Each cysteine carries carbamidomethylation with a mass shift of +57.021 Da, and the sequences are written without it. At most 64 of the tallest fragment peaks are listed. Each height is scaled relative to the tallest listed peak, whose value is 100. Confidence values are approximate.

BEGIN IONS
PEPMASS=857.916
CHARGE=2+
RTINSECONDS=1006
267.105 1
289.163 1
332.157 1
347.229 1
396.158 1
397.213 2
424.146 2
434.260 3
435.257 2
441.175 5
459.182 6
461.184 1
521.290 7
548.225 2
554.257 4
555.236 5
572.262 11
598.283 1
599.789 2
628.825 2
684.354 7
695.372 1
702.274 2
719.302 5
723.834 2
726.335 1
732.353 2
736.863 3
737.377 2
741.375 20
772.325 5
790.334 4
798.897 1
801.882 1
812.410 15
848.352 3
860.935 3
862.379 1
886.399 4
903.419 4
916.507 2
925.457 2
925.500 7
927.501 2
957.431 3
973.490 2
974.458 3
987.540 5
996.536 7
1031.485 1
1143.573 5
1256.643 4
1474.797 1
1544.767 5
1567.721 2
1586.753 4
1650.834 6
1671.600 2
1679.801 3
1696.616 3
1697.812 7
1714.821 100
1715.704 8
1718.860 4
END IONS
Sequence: GNASEIM[Oxidation]ALAGYSSVTK [very strong, 99%]
Monoisotopic mass: 1713.8244 Da | Explained intensity: 73% | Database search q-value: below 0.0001 | Source protein: Hydroxyethylthiazole kinase (thiM, B2UP55) | Residues: 127-143 | Residues the ladder does not order: G1-A3, S4-E5, V15-K17
Fragment assignments: y3 at 347.229, y4 at 434.260, b5-H2O at 441.175, b5 at 459.182, y5 at 521.290, b6-H2O at 554.257, b6-NH3 at 555.236, b6 at 572.262, y12++ at 628.825, y6 at 684.354, b7-NH3 at 702.274, b7 at 719.302, b8-CH4SO at 726.335, y14++ at 736.863, y7 at 741.375, b8-H2O at 772.325, b8 at 790.334, y8 at 812.410, b9-NH3 at 886.399, b9 at 903.419, y9 at 925.500, b10-NH3 at 957.431, b10 at 974.458, y10 at 996.536, b11 at 1031.485, y11 at 1143.573, y12 at 1256.643, parent at 1714.821

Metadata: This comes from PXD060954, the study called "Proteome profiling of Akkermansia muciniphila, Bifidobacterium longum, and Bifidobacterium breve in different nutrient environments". Sample source (organism): Akkermansia muciniphila ATCC BAA-835. Sample details: strain: ATCC BAA-835; treatment: monoculture; medium: BHI base medium; material: cell pellet; time: 24 h. Enzymatic digestion was performed using trypsin. The spectra were recorded on timsTOF Pro.